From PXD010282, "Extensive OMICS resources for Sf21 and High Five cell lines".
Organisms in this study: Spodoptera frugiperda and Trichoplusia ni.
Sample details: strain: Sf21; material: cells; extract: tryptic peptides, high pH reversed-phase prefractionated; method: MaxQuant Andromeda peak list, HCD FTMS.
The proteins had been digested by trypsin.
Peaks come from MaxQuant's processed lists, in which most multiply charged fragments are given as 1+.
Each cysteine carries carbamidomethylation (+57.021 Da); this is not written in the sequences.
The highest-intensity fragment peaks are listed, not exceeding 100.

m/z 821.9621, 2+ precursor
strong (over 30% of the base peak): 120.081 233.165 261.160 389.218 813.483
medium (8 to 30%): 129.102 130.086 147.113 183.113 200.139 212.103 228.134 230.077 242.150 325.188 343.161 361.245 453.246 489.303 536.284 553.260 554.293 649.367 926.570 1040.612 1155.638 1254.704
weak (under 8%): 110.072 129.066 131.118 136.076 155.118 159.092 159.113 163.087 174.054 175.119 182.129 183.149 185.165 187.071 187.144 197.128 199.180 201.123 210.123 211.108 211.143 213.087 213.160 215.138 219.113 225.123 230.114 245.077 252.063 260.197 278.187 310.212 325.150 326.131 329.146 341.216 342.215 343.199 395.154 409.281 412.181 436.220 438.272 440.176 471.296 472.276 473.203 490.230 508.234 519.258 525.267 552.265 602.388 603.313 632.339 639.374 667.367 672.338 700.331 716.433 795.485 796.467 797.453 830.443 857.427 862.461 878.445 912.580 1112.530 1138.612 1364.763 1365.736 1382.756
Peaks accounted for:
* 120.081 = immonium F
* 129.102 = y1-H2O
* 130.086 = y1-NH3
* 147.113 = y1
* 183.149 = internal LP-CO
* 187.144 = internal TI-CO
* 197.128 = internal TI-H2O
* 200.139 = internal QV-CO
* 211.143 = internal LP
* 212.103 = internal PN
* 215.138 = internal TI
* 228.134 = internal QV
* 230.077 = internal DN
* 230.114 = internal QT
* 233.165 = a2
* 242.150 = internal LQ
* 260.197 = y2
* 261.160 = b2
* 325.188 = internal NLP
* 329.146 = internal VDN
* 341.216 = internal LQV
* 343.161 = internal QVD
* 343.199 = internal LQT
* 361.245 = y3
* 389.218 = b3
* 438.272 = internal LPNL
* 453.246 = internal PNLQ
* 471.296 = y4-H2O
* 472.276 = y4-NH3
* 489.303 = y4
* 554.293 = internal PNLQT
* 602.388 = y5
* 603.313 = b5
* 700.331 = b6-NH3
* 716.433 = y6
* 813.483 = y7
* 830.443 = b7
* 926.570 = y8
* 1040.612 = y9
* 1138.612 = y10-NH3
* 1155.638 = y10
* 1254.704 = y11
* 1364.763 = y12-H2O
* 1382.756 = y12
Candidate: FLQVDNLPNLQTIK
Conf.: confident, 99%
Modifications: none
Calculated monoisotopic mass: 1641.9090 Da
Mass error: +0.4 ppm
Cleavages seen: 12 of 13
Measured neutral mass: 1641.910 Da